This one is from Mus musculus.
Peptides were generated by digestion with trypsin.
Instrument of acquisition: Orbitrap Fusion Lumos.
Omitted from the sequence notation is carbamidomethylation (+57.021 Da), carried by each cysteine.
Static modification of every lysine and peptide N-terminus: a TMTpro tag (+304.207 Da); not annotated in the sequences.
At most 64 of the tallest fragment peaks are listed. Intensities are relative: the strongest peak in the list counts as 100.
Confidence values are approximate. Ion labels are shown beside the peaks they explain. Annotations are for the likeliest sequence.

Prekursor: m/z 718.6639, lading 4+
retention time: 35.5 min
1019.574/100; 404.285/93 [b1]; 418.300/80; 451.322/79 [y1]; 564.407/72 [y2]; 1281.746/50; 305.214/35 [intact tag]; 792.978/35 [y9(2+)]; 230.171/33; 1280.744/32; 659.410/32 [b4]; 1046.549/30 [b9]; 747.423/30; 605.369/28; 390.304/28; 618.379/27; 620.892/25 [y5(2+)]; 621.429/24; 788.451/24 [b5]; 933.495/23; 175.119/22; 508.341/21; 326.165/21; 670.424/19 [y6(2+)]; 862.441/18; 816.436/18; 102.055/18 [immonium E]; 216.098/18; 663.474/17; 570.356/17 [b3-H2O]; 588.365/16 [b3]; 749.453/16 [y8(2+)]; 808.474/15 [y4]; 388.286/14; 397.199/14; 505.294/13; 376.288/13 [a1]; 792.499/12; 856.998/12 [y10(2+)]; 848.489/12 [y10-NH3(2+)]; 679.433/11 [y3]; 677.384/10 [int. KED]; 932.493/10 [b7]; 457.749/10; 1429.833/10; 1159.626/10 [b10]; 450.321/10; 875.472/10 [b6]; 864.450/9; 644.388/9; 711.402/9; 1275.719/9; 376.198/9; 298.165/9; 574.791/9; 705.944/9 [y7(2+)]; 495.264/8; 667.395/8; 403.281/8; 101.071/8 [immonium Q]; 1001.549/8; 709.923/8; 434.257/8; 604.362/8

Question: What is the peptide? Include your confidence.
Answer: VPSAESGGGLQSSAVKEDLK
Probability correct: 99%